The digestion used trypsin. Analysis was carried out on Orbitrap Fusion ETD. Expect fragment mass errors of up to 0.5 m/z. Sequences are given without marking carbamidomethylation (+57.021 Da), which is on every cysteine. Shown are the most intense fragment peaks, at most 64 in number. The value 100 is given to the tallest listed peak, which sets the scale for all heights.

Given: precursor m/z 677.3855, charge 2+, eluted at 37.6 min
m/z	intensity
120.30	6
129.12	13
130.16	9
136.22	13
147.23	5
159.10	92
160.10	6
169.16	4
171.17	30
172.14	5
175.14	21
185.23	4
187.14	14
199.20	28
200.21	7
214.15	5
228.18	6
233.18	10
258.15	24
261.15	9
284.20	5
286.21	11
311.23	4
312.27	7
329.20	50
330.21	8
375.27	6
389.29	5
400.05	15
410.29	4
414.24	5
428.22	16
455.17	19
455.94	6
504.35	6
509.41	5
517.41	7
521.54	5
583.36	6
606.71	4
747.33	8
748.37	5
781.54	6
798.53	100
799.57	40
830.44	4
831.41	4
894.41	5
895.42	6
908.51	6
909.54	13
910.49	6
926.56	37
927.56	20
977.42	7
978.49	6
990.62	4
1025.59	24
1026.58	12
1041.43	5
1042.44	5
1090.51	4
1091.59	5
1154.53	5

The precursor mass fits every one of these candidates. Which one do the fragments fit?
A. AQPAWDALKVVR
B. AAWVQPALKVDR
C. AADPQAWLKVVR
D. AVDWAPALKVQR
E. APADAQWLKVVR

Option B, AAWVQPALKVDR.

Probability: 0.99
Peak labels:
159.10 imm W
175.14 y1
311.23 b3-H2O
329.20 b3
389.29 y3
400.05 y7++
410.29 b4-H2O
428.22 b4
517.41 y4
781.54 y7-NH3
798.53 y7
799.57 y7 isotope
908.51 y8-H2O
909.54 y8-NH3
910.49 y8-NH3 isotope
926.56 y8
927.56 y8 isotope
1025.59 y9
1026.58 y9 isotope